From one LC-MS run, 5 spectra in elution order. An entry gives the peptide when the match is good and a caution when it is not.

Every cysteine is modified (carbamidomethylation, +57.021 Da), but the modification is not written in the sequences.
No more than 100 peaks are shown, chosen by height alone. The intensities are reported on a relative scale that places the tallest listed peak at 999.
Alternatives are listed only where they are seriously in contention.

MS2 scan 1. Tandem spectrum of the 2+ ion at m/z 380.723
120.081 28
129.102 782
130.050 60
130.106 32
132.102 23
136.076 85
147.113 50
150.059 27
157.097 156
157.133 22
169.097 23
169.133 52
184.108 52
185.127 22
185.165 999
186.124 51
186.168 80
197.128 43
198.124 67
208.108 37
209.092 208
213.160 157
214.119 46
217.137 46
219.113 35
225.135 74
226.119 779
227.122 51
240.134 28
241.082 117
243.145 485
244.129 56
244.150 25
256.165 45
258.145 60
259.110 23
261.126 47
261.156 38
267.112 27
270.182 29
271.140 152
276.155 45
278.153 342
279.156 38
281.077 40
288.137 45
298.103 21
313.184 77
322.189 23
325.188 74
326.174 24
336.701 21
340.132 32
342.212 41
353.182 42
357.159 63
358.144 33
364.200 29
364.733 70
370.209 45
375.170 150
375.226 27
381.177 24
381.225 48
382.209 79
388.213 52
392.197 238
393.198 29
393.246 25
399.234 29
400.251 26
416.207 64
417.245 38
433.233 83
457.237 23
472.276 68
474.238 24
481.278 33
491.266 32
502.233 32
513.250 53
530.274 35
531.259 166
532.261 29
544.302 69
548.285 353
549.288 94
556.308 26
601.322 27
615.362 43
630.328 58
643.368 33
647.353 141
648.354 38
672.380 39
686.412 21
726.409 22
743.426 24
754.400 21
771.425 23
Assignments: 150.06: y1; 278.15: y2; 392.20: y3; 491.27: y4; 548.29: y5; 647.35: y6; 213.16: b2; 270.18: b3; 261.13: y2-NH3; 375.17: y3-NH3; 474.24: y4-NH3; 531.26: y5-NH3; 630.33: y6-NH3; 185.17: a2; 256.17: VGV internal; 271.14: GVN internal; 342.21: VNK internal; 370.21: VGVN internal; 399.23: GVNK internal; 186.17: a2 isotope; 279.16: y2 isotope; 393.20: y3 isotope; 532.26: y5-NH3 isotope; 549.29: y5 isotope; 648.35: y6 isotope
Call: IVGVNKM
P(correct): 0.99

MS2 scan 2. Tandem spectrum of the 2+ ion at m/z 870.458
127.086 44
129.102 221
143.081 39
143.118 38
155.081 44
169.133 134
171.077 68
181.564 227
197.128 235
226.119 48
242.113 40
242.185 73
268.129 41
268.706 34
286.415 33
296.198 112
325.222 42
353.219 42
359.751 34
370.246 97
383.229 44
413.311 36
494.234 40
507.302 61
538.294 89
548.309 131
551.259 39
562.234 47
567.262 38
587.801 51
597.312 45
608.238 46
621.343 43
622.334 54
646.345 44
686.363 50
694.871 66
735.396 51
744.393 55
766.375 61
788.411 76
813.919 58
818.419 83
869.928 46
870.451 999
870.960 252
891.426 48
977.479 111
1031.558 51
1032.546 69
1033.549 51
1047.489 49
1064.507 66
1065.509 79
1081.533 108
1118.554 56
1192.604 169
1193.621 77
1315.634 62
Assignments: 548.31: y5; 1031.56: y10; 813.92: y15^2; 242.19: b2; 370.25: b3; 507.30: b4; 622.33: b5; 766.38: b7; 977.48: b9; 1064.51: b10; 1192.60: b11; 694.87: b13^2; 744.39: b14^2; 353.22: b3-NH3; 1047.49: b10-NH3; 587.80: b11-H2O^2; 686.36: b13-NH3^2; 735.40: b14-H2O^2; 870.45: precursor^2; 242.11: SGP internal; 296.20: PVV internal; 325.22: KPV internal; 383.23: PVVS internal; 870.96: precursor^2 isotope; 1065.51: b10 isotope
Call: LKQHN(+0.98)SGPNSKPVVSF
P(correct): 0.75
Next best: LKQHNSGPN(+0.98)SKPVVSF (prob. 0.20)
The doubt is over which residue is modified.

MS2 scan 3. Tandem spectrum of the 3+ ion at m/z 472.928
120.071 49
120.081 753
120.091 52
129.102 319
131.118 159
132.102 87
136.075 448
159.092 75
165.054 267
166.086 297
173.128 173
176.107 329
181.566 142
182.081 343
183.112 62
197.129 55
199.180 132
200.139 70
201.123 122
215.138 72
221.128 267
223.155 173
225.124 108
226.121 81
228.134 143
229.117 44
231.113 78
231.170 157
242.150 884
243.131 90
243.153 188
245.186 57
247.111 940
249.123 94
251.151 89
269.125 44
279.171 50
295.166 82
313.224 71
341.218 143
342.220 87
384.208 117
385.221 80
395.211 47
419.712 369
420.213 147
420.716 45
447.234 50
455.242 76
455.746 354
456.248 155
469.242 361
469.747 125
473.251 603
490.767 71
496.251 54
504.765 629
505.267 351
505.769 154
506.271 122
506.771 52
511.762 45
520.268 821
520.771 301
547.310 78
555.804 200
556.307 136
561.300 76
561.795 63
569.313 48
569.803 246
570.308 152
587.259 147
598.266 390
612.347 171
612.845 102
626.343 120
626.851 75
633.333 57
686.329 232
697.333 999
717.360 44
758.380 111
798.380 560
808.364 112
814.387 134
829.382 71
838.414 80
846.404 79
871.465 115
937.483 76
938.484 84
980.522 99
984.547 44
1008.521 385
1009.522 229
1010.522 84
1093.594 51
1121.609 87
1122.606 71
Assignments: 182.08: y1; 295.17: y2; 251.15: b2; 838.41: b7; 419.71: b7^2; 937.48: b8; 469.24: b8^2; 1008.52: b9; 504.77: b9^2; 1121.61: b10; 561.30: b10^2; 496.25: b9-NH3^2; 223.16: a2; 980.52: a9; 136.08: imm Y; 420.21: b7^2 isotope; 420.72: b7^2 2nd isotope; 469.75: b8^2 isotope; 505.27: b9^2 isotope; 505.77: b9^2 2nd isotope; 506.27: b9^2 3rd isotope; 938.48: b8 isotope; 1009.52: b9 isotope; 1010.52: b9 2nd isotope; 1122.61: b10 isotope
Call: HIQTRSDVAILY with an M+1 precursor
P(correct): 0.99

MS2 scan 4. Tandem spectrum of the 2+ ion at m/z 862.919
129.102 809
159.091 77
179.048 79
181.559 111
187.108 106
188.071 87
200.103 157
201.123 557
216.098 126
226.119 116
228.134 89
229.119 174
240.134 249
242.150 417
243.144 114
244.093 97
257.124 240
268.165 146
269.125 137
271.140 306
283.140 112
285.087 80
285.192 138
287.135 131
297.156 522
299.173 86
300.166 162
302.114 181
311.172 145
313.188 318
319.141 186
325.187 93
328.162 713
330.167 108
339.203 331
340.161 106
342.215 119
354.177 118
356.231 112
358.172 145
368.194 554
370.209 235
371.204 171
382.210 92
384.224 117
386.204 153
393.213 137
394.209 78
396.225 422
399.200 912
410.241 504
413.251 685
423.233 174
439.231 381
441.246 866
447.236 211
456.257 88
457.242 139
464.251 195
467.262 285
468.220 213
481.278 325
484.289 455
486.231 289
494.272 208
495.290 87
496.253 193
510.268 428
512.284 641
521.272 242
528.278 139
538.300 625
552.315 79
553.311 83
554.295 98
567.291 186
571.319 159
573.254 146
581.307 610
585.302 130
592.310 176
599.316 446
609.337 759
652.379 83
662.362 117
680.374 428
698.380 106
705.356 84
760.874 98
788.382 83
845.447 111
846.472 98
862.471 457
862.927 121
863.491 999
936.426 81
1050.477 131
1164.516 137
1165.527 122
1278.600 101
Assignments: 319.14: y2; 447.24: y3; 229.12: b2; 330.17: b3; 573.25: b5; 788.38: b7; 1050.48: b9; 1164.52: b10; 302.11: y2-NH3; 567.29: y9-H2O^2; 201.12: a2; 159.09: imm W; 1165.53: b10 isotope
Call: DITNEKSFDNIKNW with an M+1 precursor
P(correct): 0.90

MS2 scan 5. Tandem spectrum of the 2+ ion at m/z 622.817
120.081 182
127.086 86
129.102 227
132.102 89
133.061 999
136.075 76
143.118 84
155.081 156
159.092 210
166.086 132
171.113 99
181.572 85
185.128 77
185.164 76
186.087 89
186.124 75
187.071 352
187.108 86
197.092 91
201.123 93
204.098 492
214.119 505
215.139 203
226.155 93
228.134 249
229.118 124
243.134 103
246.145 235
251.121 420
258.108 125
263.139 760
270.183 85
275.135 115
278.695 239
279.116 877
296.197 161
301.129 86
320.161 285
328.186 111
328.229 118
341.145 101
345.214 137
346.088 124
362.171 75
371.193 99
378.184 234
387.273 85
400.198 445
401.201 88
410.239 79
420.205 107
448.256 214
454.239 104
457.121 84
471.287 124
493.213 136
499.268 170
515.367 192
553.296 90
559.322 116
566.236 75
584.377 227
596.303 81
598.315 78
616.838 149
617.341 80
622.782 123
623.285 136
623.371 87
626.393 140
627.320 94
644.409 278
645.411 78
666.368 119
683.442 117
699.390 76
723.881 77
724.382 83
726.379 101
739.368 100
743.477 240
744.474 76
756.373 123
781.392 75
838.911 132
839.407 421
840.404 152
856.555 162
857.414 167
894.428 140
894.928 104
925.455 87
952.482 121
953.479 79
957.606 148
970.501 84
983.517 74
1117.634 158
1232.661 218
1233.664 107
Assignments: 133.06: y1; 204.10: y2; 275.14: y3; 214.12: b2; 400.20: b3; 499.27: b4; 627.32: b5; 756.37: b6; 857.41: b7; 970.50: b8; 186.09: y2-H2O; 187.07: y2-NH3; 258.11: y3-NH3; 371.19: y4-NH3; 197.09: b2-NH3; 839.41: b7-H2O; 952.48: b8-H2O; 186.12: a2; 159.09: imm W; 401.20: b3 isotope; 840.40: b7-H2O isotope; 953.48: b8-H2O isotope
Call: VNWVQQ(+0.98)TLAAN
P(correct): 0.85
Next best: VNWVQ(+0.98)QTLAAN (prob. 0.15)
The doubt is over which residue is modified.

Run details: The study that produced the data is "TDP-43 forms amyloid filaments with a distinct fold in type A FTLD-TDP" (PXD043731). The sample was prepared from Homo sapiens. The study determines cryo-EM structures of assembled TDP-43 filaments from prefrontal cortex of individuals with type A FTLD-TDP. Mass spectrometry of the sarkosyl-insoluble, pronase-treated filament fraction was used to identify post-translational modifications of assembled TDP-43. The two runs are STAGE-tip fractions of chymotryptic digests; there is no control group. Proteolytic enzyme: chymotrypsin. Which instrument and fragmentation? Orbitrap Eclipse and HCD.